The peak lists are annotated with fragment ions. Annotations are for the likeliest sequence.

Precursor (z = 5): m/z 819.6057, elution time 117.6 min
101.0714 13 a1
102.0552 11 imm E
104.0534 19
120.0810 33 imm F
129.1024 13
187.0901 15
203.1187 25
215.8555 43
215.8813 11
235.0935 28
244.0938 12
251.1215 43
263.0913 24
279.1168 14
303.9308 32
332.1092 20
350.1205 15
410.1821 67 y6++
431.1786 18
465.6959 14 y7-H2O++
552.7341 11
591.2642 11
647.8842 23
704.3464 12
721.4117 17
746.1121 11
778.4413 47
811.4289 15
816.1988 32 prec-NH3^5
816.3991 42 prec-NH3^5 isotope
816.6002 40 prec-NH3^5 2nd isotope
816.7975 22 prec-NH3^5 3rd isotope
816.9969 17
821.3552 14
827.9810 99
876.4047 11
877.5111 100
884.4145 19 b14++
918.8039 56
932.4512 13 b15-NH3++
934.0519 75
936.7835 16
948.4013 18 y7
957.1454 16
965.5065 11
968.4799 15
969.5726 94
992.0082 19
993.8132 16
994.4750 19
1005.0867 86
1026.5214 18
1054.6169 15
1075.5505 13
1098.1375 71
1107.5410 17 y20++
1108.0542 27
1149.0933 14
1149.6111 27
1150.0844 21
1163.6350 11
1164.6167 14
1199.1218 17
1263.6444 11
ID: QAKDEC(+57.02)SFHIFYQLLGGAGEQLKADLLLEPC(+57.02)SHYR
Estimated confidence: 0.60
Next best: something unlisted (0.40)

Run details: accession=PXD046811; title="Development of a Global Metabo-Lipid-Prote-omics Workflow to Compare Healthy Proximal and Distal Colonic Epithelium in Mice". The biological source of the sample is Mus musculus. Sample details: genotype: wild type; health: healthy. Proteins were digested with trypsin. Instrument: Q Exactive HF-X, HCD.